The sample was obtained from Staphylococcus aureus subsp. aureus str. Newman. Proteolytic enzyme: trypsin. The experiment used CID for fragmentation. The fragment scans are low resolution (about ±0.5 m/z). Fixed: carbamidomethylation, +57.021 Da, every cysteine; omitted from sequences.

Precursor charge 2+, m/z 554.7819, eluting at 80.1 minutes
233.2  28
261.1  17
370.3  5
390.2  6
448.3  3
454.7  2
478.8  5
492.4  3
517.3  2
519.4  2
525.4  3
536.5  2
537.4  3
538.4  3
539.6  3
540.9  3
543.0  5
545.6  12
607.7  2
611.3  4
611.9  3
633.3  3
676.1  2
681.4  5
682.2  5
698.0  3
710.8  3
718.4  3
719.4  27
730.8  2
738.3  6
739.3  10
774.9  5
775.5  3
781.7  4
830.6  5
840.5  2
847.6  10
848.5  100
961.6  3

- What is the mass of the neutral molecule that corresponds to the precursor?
  The neutral mass is 1107.549 Da, from (m/z − 1.00728) × 2.

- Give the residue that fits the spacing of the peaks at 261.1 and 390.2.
  It works out to 129.1, which fits glutamate (E) (residue mass 129.0).

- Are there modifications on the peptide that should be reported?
  Yes, this peptide has a heavy SILAC label on K8.

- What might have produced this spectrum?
  FIEYWTNK(+8) (almost certain, 99%)

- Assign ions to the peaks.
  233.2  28 a2
261.1  17 b2
370.3  5 y3
390.2  6 b3
448.3  3 ?
454.7  2 ?
478.8  5 ?
492.4  3 ?
517.3  2 ?
519.4  2 ?
525.4  3 ?
536.5  2 ?
537.4  3 ?
538.4  3 ?
539.6  3 ?
540.9  3 ?
543.0  5 ?
545.6  12 prec-H2O^2
607.7  2 ?
611.3  4 ?
611.9  3 ?
633.3  3 ?
676.1  2 ?
681.4  5 ?
682.2  5 ?
698.0  3 ?
710.8  3 ?
718.4  3 ?
719.4  27 y5
730.8  2 ?
738.3  6 ?
739.3  10 b5
774.9  5 ?
775.5  3 ?
781.7  4 ?
830.6  5 y6-H2O
840.5  2 b6
847.6  10 ?
848.5  100 y6
961.6  3 y7